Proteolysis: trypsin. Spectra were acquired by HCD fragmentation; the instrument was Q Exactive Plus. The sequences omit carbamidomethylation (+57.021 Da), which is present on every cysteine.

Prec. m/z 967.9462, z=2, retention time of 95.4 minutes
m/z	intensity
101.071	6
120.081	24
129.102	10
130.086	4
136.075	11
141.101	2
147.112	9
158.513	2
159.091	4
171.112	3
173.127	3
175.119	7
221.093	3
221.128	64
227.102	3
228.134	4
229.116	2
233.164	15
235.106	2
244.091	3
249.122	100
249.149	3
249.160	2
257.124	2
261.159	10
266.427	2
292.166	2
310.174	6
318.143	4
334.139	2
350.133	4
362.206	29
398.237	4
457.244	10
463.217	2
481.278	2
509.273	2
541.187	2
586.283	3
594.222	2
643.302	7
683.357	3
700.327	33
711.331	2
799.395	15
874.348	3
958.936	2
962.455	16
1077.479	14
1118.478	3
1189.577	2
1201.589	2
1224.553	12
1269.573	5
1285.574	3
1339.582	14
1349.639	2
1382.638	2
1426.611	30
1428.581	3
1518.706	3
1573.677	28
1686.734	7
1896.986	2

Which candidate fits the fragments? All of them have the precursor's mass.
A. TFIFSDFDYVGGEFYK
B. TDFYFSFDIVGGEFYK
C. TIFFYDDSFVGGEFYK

Answer: A
Matched b and y ion counts: 17 for A, 7 for B and 11 for C.

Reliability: 99%
Interpreted peaks: 147.112: y1, 310.174: y2, 457.244: y3, 586.283: y4, 643.302: y5, 700.327: y6, 799.395: y7, 962.455: y8, 1077.479: y9, 1224.553: y10, 1339.582: y11, 1426.611: y12, 1573.677: y13, 249.122: b2, 362.206: b3, 509.273: b4, 711.331: b6, 129.102: y1-H2O, 130.086: y1-NH3, 292.166: y2-H2O, 1118.478: b9-H2O, 221.128: a2, 481.278: a4, 958.936: precursor-H2O²⁺, 233.164: internal FI-CO, 235.106: internal FS, 244.091: internal GGE, 261.159: internal FI, 334.139: internal GEF, 350.133: internal FSD, 463.217: internal IFSD, 541.187: internal DFDY, 120.081: Imm-F, 136.075: Imm-Y